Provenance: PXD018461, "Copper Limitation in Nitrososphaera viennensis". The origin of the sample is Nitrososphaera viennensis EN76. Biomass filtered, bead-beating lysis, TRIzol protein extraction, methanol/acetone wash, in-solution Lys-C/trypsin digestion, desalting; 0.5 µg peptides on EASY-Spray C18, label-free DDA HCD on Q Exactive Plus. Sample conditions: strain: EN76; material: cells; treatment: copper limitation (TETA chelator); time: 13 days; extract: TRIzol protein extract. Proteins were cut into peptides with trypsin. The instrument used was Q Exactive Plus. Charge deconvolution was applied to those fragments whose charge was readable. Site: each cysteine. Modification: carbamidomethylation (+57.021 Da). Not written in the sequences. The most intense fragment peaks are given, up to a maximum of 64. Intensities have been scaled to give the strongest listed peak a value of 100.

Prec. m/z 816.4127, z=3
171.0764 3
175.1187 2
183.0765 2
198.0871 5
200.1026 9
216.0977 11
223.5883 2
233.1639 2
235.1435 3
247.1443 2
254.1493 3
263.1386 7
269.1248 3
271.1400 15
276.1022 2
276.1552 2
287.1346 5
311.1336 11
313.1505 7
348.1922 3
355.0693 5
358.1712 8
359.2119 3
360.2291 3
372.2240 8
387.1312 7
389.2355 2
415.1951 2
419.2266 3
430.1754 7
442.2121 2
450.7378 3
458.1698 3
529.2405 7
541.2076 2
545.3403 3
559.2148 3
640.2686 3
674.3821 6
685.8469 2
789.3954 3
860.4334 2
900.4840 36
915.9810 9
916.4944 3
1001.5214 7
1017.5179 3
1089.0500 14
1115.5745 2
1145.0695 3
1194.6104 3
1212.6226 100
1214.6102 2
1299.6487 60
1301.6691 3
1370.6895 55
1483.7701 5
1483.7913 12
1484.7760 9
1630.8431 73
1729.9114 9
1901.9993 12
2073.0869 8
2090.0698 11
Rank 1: AAQSGMATVFLASPNTPEERLEK (0.98)
Mods: none
Molecular formula: C105H171N29O36S
Monoisotopic mass: 2446.2162 Da
Precursor mass error: +0.0 ppm
Intensity explained: 80%
Cleavages seen: 18 of 22
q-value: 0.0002
Source protein: Tryptophan synthase alpha chain (trpA, A0A060HHB2)
Location: 147-169
Taxon: Nitrososphaera viennensis
Identified fragments: 276.1552 is y2, 389.2355 is y3, 545.3403 is y4, 674.3821 is y5, 900.4840 is y7, 450.7378 is y7^2, 1001.5214 is y8, 1115.5745 is y9, 1212.6226 is y10, 1299.6487 is y11, 1370.6895 is y12, 685.8469 is y12^2, 1483.7701 is y13, 1630.8431 is y14, 1729.9114 is y15, 915.9810 is y16^2, 1901.9993 is y17, 2090.0698 is y19, 1089.0500 is y20^2, 271.1400 is b3, 358.1712 is b4, 415.1951 is b5, 1194.6104 is y10-18, 198.0871 is int. QS-18, 200.1026 is int. AQ, 216.0977 is int. QS, 247.1443 is int. VF, 269.1248 is int. AQS-18, 276.1022 is int. SGM, 287.1346 is int. AQS, 313.1505 is int. PNT, 348.1922 is int. TVF, 360.2291 is int. VFL, 419.2266 is int. ATVF, 1484.7760 is y13+i